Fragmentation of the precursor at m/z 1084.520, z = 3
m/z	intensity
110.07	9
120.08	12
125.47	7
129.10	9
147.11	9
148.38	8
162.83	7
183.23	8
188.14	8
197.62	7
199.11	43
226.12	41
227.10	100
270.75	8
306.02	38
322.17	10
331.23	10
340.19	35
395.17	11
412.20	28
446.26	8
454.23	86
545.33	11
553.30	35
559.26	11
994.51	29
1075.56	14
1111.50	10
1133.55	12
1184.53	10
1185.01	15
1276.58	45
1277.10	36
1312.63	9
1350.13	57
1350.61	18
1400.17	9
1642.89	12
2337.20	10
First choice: [+26.0157]-EALNVFGNDYDTEDGTGVRDYIHVVDLAK 40%; something unlisted 60%
Precursor neutral mass: 3250.538 Da
Fragment annotation:
110.07	9	immonium H
120.08	12	immonium F
125.47	7	unassigned
129.10	9	y1-H2O
147.11	9	y1
148.38	8	unassigned
162.83	7	unassigned
183.23	8	unassigned
188.14	8	unassigned
197.62	7	unassigned
199.11	43	a2
226.12	41	unassigned
227.10	100	b2
270.75	8	unassigned
306.02	38	unassigned
322.17	10	b3-H2O
331.23	10	y3
340.19	35	b3
395.17	11	unassigned
412.20	28	unassigned
446.26	8	y4
454.23	86	b4
545.33	11	y5
553.30	35	b5
559.26	11	unassigned
994.51	29	y18²⁺
1075.56	14	unassigned
1111.50	10	unassigned
1133.55	12	y20²⁺
1184.53	10	unassigned
1185.01	15	unassigned
1276.58	45	unassigned
1277.10	36	unassigned
1312.63	9	unassigned
1350.13	57	y24²⁺
1350.61	18	unassigned
1400.17	9	unassigned
1642.89	12	y15
2337.20	10	unassigned

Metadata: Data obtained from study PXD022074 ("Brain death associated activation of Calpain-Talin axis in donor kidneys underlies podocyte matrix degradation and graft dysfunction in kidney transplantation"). Sample organism: Homo sapiens. The study asks whether proteolytic degradation of podocyte cytoskeletal proteins in kidneys donated after brain death relates to post-transplant graft dysfunction. Pooled donor kidney biopsies from suboptimal and good outcome groups were separated by SDS-PAGE, and gel lanes were cut into slices for protein topography and migration analysis (PROTOMAP). Each pool was run in two aliquot lanes. The digesting enzyme was trypsin. Instrument | Q Exactive HF.